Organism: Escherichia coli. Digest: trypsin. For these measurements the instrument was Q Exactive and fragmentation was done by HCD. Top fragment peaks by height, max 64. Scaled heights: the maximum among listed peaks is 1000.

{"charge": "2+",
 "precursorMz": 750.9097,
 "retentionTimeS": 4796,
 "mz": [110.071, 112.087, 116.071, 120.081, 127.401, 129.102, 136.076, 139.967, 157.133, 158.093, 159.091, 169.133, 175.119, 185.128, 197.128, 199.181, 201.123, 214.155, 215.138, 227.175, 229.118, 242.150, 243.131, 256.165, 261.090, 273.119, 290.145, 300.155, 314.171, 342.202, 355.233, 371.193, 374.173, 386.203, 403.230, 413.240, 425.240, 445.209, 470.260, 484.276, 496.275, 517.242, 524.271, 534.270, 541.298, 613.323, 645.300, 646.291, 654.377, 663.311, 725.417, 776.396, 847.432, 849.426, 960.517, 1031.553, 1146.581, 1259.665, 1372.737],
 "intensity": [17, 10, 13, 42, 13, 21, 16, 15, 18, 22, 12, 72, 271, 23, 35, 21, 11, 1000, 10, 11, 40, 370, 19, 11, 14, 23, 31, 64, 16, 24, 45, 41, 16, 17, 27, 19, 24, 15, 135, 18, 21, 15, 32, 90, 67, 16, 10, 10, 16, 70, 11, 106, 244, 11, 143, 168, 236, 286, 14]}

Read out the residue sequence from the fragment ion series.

Precursor m/z 750.9097 at 2+ works out to 1499.805 Da neutral mass.

y-ion series, C-terminus onward, starting at 19.018 (water plus a proton):
y1 175.119: +156.101 = R
y2 290.145: +115.026 = D
y3 403.230: +113.085 = L/I
y4 534.270: +131.040 = M
y5 663.311: +129.041 = E
y6 776.396: +113.085 = L/I
y7 847.432: +71.036 = A
y8 960.517: +113.085 = L/I
y9 1031.553: +71.036 = A
y10 1146.581: +115.028 = D
y11 1259.665: +113.084 = L/I
y12 1372.737: +113.072 = L/I
How far from the last y ion to MH+? 128.08 = A with the terminal +57.02

Reading from the N-terminal end, the b series starts at a proton (1.007):
b2 242.150: +241.143 = a gap (could be L/I + Q, in either order)
b3 355.233: +113.083 = L/I
b4 470.260: +115.027 = D
b5 541.298: +71.038 = A
b6 654.377: +113.079 = L/I
b7 725.417: +71.040 = A

Peptide matched to the spectrum: (+57.02)-ALLDALAIEMLDR, computed mass 1499.802 Da. Caveat: nothing in these steps tells L from I.

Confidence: highly likely
Annotation: Imm-R-NH3 at 112.087, int. AL-CO at 157.133, y1-NH3 at 158.093, y1 at 175.119, int. AL at 185.128, int. LL-CO at 199.181, int. LD-CO at 201.123, a2 at 214.155, int. LL at 227.175, int. LD at 229.118, b2 at 242.150, int. ALA at 256.165, int. EM at 261.090, y2-NH3 at 273.119, y2 at 290.145, int. LDA at 300.155, int. AIE at 314.171, int. LLD at 342.202, b3 at 355.233, int. DALA at 371.193, int. IEM at 374.173, y3-NH3 at 386.203, y3 at 403.230, int. LLDA at 413.240, int. AIEM at 445.209, b4 at 470.260, y4-NH3 at 517.242, y4 at 534.270, b5 at 541.298, y5-H2O at 645.300, y5-NH3 at 646.291, b6 at 654.377, y5 at 663.311, b7 at 725.417, y6 at 776.396, y7 at 847.432, y8 at 960.517, y9 at 1031.553, y10 at 1146.581, y11 at 1259.665, y12 at 1372.737